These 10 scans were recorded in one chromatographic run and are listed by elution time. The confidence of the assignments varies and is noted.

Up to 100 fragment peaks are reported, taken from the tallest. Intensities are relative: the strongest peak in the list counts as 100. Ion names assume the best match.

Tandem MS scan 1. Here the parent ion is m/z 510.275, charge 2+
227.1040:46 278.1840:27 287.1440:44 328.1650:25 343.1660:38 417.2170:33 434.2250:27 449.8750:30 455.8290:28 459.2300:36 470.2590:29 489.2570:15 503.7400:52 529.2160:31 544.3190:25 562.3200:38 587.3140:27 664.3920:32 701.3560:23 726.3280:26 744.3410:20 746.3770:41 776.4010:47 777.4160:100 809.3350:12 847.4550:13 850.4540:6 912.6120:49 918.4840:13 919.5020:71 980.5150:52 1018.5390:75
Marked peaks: y4+ 434.2250; y5-H2O+ 544.3190; y5+ 562.3200; b7+ 701.3560; y7+ 776.4010; y8+ 847.4550; y9+ 918.4840
Suggested sequence: TAADVKDATK
Confidence: 99%
PTMs: none
Chemical formula: C42H74N12O17
Matched intensity: 16%
Cleavages seen: 6 of 9
Order not shown by the fragments: D4-V5, A8-K10

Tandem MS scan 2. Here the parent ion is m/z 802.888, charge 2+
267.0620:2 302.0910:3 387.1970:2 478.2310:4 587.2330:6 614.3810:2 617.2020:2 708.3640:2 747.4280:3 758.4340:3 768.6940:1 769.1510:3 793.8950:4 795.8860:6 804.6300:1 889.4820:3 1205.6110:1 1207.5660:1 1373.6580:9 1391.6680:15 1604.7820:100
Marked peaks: b6+ 587.2330; prec-H2O++ 793.8950; y7+ 889.4820; y12-NH3+ 1373.6580
Suggested sequence: VDADADEKEEKLDK
Confidence: 60%

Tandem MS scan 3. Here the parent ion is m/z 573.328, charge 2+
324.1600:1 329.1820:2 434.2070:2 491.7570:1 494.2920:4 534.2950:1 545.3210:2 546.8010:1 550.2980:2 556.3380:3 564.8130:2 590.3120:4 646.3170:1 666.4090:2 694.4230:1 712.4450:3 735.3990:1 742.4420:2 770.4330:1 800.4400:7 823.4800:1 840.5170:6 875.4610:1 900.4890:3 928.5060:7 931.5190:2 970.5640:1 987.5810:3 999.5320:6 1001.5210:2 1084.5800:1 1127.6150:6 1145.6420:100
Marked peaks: y3-NH3+ 329.1820; b4+ 434.2070; b9-NH3++ 491.7570; y8++ 494.2920; y5+ 556.3380; prec-NH3++ 564.8130; b5+ 590.3120; y6+ 712.4450; b7+ 800.4400; y7-NH3+ 823.4800; y7+ 840.5170; b8+ 928.5060; y8-NH3+ 970.5640; y8+ 987.5810; b9+ 999.5320; prec+ 1145.6420
Suggested sequence: GTFQRPLQAK
Confidence: 99%
PTMs: none
Chemical formula: C51H84N16O14
Matched intensity: 83%
Cleavages seen: 7 of 9
Order not shown by the fragments: G1-T2, P6-L7

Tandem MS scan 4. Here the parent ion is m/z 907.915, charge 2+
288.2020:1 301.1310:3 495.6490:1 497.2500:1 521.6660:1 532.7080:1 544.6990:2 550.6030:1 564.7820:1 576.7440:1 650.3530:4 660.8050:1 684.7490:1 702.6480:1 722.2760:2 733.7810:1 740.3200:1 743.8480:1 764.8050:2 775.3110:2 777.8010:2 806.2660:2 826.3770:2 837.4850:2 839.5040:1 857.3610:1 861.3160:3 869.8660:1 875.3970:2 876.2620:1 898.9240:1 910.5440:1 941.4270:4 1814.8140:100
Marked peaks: y2+ 288.2020; b2+ 301.1310; b6+ 775.3110; y14++ 826.3770; y8+ 941.4270; prec+ 1814.8140
Suggested sequence: YHDEMVVSHDANEIR
Confidence: 90%
PTMs: none
Chemical formula: C76H115N23O27S
Matched intensity: 72%
Cleavages seen: 5 of 14
Order not shown by the fragments: D3-V6, S8-E13, I14-R15

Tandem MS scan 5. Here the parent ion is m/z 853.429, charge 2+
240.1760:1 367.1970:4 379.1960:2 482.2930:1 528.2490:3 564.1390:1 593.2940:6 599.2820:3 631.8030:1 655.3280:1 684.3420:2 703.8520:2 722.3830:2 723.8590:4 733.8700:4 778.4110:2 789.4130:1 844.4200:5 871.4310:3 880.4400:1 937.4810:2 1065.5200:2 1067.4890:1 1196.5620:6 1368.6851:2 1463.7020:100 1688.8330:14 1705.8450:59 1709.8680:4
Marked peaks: y3+ 367.1970; b4-H2O+ 379.1960; internal-PGIME 528.2490; y5+ 593.2940; y12++ 655.3280; y14-NH3++ 723.8590; y7+ 778.4110; prec-H2O++ 844.4200; y10+ 1065.5200; y11+ 1196.5620; prec+ 1705.8450
Suggested sequence: EIPGIMEGTGKPEYGK
Confidence: 90%
PTMs: none
Chemical formula: C75H120N18O25S
Matched intensity: 39%
Cleavages seen: 6 of 15
Order not shown by the fragments: E1-G4, E7-T9, G10-K11, P12-E13, Y14-K16

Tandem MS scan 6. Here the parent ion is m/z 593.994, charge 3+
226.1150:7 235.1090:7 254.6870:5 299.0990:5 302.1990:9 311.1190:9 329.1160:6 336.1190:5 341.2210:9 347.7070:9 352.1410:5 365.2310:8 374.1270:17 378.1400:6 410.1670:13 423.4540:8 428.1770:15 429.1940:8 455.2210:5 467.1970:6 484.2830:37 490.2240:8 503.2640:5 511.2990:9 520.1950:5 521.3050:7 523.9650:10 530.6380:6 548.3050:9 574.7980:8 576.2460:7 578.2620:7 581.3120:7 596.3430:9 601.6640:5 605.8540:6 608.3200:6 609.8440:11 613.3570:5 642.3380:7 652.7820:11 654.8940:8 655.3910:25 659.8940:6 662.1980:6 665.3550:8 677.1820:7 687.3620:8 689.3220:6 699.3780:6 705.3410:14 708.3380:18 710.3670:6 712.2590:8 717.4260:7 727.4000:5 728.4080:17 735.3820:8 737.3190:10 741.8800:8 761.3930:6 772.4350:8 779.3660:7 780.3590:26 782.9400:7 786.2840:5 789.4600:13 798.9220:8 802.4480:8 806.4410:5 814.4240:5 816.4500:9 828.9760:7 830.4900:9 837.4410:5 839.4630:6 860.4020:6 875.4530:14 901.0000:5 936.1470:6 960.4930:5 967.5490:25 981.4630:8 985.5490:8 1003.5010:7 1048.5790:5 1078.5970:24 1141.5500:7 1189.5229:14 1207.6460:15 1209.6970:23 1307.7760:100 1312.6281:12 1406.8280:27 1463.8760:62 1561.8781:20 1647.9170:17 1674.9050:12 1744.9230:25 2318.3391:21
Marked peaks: b3-H2O+ 299.0990; b4+ 374.1270; y9++ 484.2830; y10++ 548.3050; y11-NH3++ 596.3430; y15++ 789.4600; y8+ 830.4900; y9+ 967.5490; y10-NH3+ 1078.5970; y12+ 1307.7760; y13+ 1406.8280; y14+ 1463.8760; y16-NH3+ 1647.9170
Suggested sequence: DSNGVVLQHGDSVVLIK
Confidence: 90%
PTMs: none
Chemical formula: C77H130N22O26
Matched intensity: 31%
Cleavages seen: 7 of 16
Order not shown by the fragments: D1-S2, V6-L7, G10-K17

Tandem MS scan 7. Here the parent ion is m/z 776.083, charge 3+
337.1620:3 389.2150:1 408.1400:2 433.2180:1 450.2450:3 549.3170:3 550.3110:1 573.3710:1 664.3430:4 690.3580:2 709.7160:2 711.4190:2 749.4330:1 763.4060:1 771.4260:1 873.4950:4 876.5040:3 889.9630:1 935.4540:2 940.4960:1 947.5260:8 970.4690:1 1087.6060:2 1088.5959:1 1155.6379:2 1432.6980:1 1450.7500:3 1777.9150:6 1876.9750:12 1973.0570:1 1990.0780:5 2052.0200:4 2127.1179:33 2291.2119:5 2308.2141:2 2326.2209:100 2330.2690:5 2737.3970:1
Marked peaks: b3+ 337.1620; b7++ 389.2150; internal-YED 408.1400; b4-NH3+ 433.2180; b4+ 450.2450; b5+ 549.3170; y5+ 573.3710; b6+ 664.3430; y11++ 690.3580; y18+++ 709.7160; y7+ 873.4950; b8+ 876.5040; b9+ 947.5260; y9+ 1087.6060; y12-H2O+ 1432.6980; y12+ 1450.7500; y15+ 1777.9150; y16+ 1876.9750; y17-NH3+ 1973.0570; y17+ 1990.0780; b18+ 2052.0200; y18+ 2127.1179; prec+ 2326.2209
Suggested sequence: AQHLVDIVAYEDVYHNAIKK
Confidence: 99%
PTMs: none
Chemical formula: C106H164N28O31
Matched intensity: 88%
Cleavages seen: 12 of 19
Order not shown by the fragments: A1-Q2, Y10-E11, D12-V13, Y14-H15, N16-I18

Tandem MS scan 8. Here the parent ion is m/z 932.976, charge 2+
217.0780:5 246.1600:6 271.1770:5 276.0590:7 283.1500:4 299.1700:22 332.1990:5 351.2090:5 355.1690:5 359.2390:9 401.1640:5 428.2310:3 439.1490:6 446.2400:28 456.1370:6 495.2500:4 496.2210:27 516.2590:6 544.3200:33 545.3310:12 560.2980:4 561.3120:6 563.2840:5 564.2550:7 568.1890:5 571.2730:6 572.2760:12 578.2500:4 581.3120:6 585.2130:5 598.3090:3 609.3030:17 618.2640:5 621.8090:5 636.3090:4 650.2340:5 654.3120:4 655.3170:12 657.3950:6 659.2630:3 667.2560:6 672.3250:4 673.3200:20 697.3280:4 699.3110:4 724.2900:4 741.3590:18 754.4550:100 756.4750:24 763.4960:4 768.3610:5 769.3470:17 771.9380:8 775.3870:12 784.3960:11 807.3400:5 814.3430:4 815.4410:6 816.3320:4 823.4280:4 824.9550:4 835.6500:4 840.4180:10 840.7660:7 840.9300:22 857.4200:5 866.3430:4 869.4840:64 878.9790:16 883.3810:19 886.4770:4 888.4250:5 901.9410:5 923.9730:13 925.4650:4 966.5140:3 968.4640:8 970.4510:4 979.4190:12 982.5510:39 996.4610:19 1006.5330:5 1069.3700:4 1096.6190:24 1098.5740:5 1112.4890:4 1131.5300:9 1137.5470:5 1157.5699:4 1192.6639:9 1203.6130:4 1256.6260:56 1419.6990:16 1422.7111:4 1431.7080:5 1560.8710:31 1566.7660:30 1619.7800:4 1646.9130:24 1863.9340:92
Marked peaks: y2+ 246.1600; a3+ 271.1770; b3+ 299.1700; y3+ 359.2390; b4-H2O+ 428.2310; b4+ 446.2400; y5+ 544.3200; internal-FYC[Carbamidomethyl]N 585.2130; b5+ 609.3030; y6+ 657.3950; y7+ 754.4550; y13-NH3++ 775.3870; y14++ 840.4180; b7-NH3+ 866.3430; y8+ 869.4840; b7+ 883.3810; prec-H2O++ 923.9730; a8+ 968.4640; b8-NH3+ 979.4190; y9+ 982.5510; b8+ 996.4610; y10+ 1096.6190; y11+ 1256.6260; y12+ 1419.6990; y13+ 1566.7660; b14+ 1619.7800
Suggested sequence: NAIFYC[Carbamidomethyl]NLDPIGQLAR
Confidence: 99%
PTMs: carbamidomethylation on C6
Chemical formula: C83H129N23O24S
Matched intensity: 47%
Cleavages seen: 12 of 15
Order not shown by the fragments: N1-A2, G12-Q13, A15-R16

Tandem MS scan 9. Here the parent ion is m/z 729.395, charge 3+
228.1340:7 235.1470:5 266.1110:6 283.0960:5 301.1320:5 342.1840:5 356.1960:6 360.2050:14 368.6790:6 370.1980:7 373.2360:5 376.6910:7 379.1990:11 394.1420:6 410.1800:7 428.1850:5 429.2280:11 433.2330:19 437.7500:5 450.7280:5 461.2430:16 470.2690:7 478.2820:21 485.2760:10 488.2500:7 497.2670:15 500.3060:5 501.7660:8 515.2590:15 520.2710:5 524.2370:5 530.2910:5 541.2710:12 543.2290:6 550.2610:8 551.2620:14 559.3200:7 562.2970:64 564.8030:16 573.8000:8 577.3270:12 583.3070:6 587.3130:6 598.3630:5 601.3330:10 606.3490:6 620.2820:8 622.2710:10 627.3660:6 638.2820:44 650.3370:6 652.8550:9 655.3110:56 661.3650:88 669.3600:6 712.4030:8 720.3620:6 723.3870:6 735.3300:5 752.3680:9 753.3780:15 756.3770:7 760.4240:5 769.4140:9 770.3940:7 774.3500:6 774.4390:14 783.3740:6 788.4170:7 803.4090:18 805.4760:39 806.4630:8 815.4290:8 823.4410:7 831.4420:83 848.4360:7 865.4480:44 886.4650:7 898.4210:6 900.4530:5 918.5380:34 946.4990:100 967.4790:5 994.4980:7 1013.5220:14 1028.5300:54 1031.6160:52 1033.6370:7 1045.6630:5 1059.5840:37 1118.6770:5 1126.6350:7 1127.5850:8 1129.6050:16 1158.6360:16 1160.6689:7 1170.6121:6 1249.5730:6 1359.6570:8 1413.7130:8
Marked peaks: b2+ 228.1340; b3+ 356.1960; y3+ 360.2050; internal-QNAN 428.1850; y4+ 461.2430; internal-NPLY 488.2500; b5-NH3+ 524.2370; y10++ 530.2910; b5+ 541.2710; y5+ 562.2970; b6-NH3+ 638.2820; y12-NH3++ 652.8550; b6+ 655.3110; y6+ 661.3650; prec-H2O+++ 723.3870; b7-NH3+ 735.3300; b7+ 752.3680; y7+ 774.4390; y15++ 823.4410; b8-NH3+ 848.4360; b8+ 865.4480; y9+ 946.4990; b9+ 1028.5300; y10+ 1059.5840; b10+ 1127.5850; y11+ 1158.6360
Suggested sequence: NLQNANPLYVIDGLVTTANR
Confidence: 99%
PTMs: none
Chemical formula: C95H156N28O31
Matched intensity: 45%
Cleavages seen: 14 of 19
Order not shown by the fragments: N1-L2, N4-A5, D12-G13, A18-R20

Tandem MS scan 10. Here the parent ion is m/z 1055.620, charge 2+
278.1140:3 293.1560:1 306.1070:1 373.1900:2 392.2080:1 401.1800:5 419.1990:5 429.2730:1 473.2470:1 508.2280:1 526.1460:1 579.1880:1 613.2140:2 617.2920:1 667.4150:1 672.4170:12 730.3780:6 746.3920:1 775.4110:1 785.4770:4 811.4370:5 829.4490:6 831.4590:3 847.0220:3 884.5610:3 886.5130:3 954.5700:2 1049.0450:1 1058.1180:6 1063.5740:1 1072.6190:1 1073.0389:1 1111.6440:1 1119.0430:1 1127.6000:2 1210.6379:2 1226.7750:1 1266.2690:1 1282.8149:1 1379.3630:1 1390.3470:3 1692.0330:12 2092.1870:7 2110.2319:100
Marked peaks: a3+ 278.1140; b3+ 306.1070; b4-H2O+ 401.1800; b4+ 419.1990; b6+ 617.2920; y8+ 672.4170; b7+ 730.3780; y9+ 785.4770; b8-H2O+ 811.4370; b8+ 829.4490; y10+ 884.5610; b12+ 1127.6000; y19+ 1692.0330; prec+ 2110.2319
Suggested sequence: M[Oxidation]GTIPTLVGAGLVVIGAGLGLGK
Confidence: 90%
PTMs: oxidation on M1
Chemical formula: C95H168N24O27S
Matched intensity: 75%
Cleavages seen: 9 of 22
Order not shown by the fragments: M1-T3, P5-T6, G9-L12, G16-K23

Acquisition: Taxon: Flavobacterium johnsoniae. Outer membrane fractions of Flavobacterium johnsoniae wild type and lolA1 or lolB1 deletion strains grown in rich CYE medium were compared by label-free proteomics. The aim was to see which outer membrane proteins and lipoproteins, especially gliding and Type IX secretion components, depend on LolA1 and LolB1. Digested with trypsin. Measurements were performed with timsTOF Pro as the instrument.